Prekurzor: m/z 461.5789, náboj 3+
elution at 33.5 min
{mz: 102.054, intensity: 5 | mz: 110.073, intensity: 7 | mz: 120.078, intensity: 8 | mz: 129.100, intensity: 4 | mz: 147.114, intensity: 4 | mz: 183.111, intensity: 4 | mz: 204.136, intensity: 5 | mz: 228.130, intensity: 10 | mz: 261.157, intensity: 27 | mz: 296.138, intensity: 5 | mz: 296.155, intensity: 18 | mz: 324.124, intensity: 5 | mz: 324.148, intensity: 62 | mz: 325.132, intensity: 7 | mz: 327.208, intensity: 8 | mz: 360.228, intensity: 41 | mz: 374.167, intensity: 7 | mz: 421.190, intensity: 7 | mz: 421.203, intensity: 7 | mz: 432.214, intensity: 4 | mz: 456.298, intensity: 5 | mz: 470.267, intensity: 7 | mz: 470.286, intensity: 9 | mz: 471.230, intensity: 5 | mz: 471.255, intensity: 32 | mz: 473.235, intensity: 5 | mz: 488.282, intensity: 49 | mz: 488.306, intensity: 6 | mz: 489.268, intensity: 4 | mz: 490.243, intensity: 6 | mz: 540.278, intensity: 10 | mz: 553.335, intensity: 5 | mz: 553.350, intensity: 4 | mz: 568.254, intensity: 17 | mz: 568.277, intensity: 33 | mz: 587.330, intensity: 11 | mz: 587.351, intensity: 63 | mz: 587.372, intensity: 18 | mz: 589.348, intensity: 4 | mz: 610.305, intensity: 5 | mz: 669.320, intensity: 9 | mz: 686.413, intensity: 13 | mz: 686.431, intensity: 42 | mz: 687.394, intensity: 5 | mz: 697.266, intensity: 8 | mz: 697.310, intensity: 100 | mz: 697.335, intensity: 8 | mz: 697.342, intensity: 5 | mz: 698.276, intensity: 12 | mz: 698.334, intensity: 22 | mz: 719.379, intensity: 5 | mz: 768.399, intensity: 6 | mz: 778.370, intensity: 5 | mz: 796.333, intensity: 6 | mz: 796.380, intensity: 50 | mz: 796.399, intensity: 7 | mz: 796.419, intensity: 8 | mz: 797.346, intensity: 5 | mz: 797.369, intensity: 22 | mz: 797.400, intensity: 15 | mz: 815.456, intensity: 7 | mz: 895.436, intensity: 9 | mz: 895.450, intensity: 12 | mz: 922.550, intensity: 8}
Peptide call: HWPFEVVQVGGK
P(correct): 99%
Other candidates: none found
Formula: C66H95N17O16
Precursor mass error: +0.4 ppm
Intensity explained: 61%
Backbone bonds with an ion: 10 of 11
Protein: Heat shock cognate 71 kDa protein (HSPA8_1, A0A6A5DFC0)
Residues: 87-98
Stretches of unproven order: H1-W2
Assignments:
- imm(E), 102.054
- imm(H), 110.073
- imm(F), 120.078
- y1, 147.114
- y2, 204.136
- y3, 261.157
- a2, 296.155
- b2, 324.148
- y4, 360.228
- b3, 421.203
- y5-NH3, 471.255
- y5, 488.282
- a4, 540.278
- b4, 568.277
- y6, 587.351
- b11-NH3 2+, 610.305
- a5, 669.320
- y7, 686.413
- b5, 697.310
- b6-H2O, 778.370
- b6, 796.380
- y8, 815.456
- b7, 895.450

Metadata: Sampled organism(s): Schistosoma haematobium. Recorded for this sample: strain: Egyptian strain. Protein cleavage by trypsin. Mass spectrometer: TripleTOF 5600.